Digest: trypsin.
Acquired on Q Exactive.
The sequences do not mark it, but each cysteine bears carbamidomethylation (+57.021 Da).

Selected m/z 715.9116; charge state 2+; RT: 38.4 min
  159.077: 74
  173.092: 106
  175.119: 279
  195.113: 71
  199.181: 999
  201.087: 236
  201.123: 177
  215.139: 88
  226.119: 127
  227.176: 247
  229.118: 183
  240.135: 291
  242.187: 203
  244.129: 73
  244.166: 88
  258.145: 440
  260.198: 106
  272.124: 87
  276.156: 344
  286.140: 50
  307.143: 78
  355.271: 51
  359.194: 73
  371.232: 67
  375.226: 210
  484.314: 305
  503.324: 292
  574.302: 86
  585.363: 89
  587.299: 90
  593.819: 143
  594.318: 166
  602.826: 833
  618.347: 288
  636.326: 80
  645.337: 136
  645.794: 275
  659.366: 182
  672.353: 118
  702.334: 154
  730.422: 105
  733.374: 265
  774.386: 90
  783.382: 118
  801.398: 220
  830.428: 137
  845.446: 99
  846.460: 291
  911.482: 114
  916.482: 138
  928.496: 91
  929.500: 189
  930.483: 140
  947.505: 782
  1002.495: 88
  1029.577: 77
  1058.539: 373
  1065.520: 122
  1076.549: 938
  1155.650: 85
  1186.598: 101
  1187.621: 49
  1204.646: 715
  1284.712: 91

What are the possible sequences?
LIKETLDDKVEK
Est. probability: 99%

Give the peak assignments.
y2 +EK (276.156), y3 +V (375.226), y4 +K (503.324), y5 +D (618.347), y6 +D (733.374), y7 +L (846.460), y8 +T (947.505), y9 +E (1076.549), y10 +K (1204.646), y10^2 (602.826), y11^2 +I (659.366), b2 +LI (227.176), b3 +K (355.271), b4 +E (484.314), b5 +T (585.363), b8 +LDD (928.496), b11 +KVE (1284.712), y2-H2O (258.145), y8-H2O (929.500), y8-NH3 (930.483), y9-H2O (1058.539), y10-NH3 (1187.621), y10-H2O^2 (593.819), y10-NH3^2 (594.318), b8-NH3 (911.482), a2 (199.181), int(LD-CO) (201.123), int(TL) (215.139), int(LD) (229.118), int(IK) (242.187), int(DK) (244.129), int(KET) (359.194), int(IKE) (371.232)